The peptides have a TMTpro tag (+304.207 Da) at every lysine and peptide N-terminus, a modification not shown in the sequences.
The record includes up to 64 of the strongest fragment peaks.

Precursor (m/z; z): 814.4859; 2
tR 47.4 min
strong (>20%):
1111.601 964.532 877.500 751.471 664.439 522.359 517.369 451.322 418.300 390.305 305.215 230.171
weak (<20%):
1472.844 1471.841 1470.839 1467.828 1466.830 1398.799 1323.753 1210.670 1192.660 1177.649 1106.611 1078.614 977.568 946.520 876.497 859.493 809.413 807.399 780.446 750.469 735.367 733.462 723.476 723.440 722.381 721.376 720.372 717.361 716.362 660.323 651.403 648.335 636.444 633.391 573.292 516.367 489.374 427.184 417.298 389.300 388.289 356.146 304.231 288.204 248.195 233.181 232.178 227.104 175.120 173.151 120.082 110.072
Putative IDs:
* IVFSPEEAK (confident, 99%)
Elemental formula: C63[13C]14H124N12[15N]4O21
Monoisotopic mass: 1626.9478 Da
Share of listed intensity explained: 76%
From protein: Succinate--CoA ligase [ADP-forming] subunit beta, mitochondrial (Sucla2, Q9Z2I9)
Position in protein: 121-129
Species: Mus musculus
Neutral mass: 1626.957 Da
Order taken from the database: none
What each peak is: {"418.300": "b1", "877.500": "y5", "517.369": "b2", "390.305": "a1", "305.215": "tag ion", "451.322": "y1", "664.439": "b3", "751.471": "b4", "964.532": "y6", "522.359": "y2", "1111.601": "y7", "1210.670": "y8", "651.403": "y3", "1106.611": "b7", "636.444": "a3", "723.476": "a4", "489.374": "a2", "1177.649": "b8", "356.146": "internal PEE", "977.568": "b6", "733.462": "b4-18", "633.391": "y3-18", "427.184": "internal PEEA", "120.082": "Imm-F", "859.493": "y5-18", "227.104": "internal PE", "946.520": "y6-18", "780.446": "y4", "1078.614": "a7", "1192.660": "y8-18"}

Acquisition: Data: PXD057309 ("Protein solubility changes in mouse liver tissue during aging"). The sample was prepared from Mus musculus. Recorded for this sample: run type: fraction series; material: liver; fraction: 48. The peptides result from digestion with trypsin. Instrument: Orbitrap Exploris 480; fragmentation: HCD.